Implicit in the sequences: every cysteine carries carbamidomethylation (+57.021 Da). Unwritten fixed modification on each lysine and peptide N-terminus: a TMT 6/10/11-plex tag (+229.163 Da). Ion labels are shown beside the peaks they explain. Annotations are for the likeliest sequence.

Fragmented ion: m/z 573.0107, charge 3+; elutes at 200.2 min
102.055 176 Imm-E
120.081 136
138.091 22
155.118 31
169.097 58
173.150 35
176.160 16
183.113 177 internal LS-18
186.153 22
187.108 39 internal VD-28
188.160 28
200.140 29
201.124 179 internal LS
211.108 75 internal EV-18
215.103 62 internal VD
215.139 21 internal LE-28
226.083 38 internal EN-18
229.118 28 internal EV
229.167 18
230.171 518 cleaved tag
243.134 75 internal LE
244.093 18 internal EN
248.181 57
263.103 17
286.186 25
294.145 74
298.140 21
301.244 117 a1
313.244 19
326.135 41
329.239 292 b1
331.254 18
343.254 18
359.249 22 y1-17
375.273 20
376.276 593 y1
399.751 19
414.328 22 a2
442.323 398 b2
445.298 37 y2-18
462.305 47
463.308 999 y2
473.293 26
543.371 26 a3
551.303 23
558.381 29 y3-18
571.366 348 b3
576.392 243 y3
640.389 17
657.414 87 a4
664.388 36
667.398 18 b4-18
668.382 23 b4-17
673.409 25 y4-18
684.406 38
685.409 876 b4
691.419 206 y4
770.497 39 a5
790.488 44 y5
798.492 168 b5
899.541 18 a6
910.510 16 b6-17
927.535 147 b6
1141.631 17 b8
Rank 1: VLENLEVDLSK
Conf.: very high
PTMs: only the fixed ones
Chemical formula: C71[13C]8H135N15[15N]2O24
Error: +1.6 ppm
Share of listed intensity explained: 87%
Bond coverage: 10 of 10
Precursor neutral mass: 1716.010 Da
Residues the ladder does not order: none

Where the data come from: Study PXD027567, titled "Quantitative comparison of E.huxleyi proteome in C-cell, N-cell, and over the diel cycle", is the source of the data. The sample was taken from Emiliania huxleyi. The protein sample was treated with trypsin for digestion. Instrument: Q Exactive HF (fragmentation by HCD).